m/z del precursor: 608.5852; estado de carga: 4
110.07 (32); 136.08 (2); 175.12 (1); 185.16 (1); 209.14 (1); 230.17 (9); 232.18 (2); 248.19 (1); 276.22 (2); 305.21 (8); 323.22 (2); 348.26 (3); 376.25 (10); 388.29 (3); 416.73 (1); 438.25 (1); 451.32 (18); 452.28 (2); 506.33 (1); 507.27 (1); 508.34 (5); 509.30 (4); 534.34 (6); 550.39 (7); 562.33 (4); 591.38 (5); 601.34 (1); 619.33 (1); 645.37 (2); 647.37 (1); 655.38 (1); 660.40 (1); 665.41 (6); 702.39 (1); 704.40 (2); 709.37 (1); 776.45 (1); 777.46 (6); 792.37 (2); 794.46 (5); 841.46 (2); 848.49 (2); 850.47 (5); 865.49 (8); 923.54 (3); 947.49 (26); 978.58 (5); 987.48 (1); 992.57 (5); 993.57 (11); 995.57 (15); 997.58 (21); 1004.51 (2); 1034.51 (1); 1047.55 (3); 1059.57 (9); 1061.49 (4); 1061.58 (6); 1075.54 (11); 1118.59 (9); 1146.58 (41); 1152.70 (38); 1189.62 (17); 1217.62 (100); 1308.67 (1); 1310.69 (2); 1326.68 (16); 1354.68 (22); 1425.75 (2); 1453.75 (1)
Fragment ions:
| m/z | ion |
|---|---|
| 451.32 | y1 |
| 550.39 | y2 |
| 665.41 | y3 |
| 794.46 | y4 |
| 865.49 | y5 |
| 978.58 | y6 |
| 704.40 | b3 |
| 416.73 | b4++ |
| 947.49 | b5 |
| 1004.51 | b6 |
| 1075.54 | b7 |
| 1146.58 | b8 |
| 1217.62 | b9 |
| 1354.68 | b10 |
| 1453.75 | b11 |
| 776.45 | y4-H2O |
| 987.48 | b6-NH3 |
| 1047.55 | a7 |
| 1118.59 | a8 |
| 1189.62 | a9 |
| 1326.68 | a10 |
| 1425.75 | a11 |
| 110.07 | Imm-H |
| 305.21 | intact tag |
Best hit: [TMTpro]-RNEQN[Deamidated]GAAAHVIAEDVK[TMTpro], probability 0.99
Elemental formula: C91[13C]14H173N27[15N]4O34
Calculated mass: 2430.3112 Da
Precursor error: +0.2 ppm
Explained intensity: 62%
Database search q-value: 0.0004
Neutral mass: 2430.312 Da

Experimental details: Taxonomy: Mus musculus. Proteolytic enzyme: trypsin. For these measurements the instrument was Orbitrap Fusion Lumos.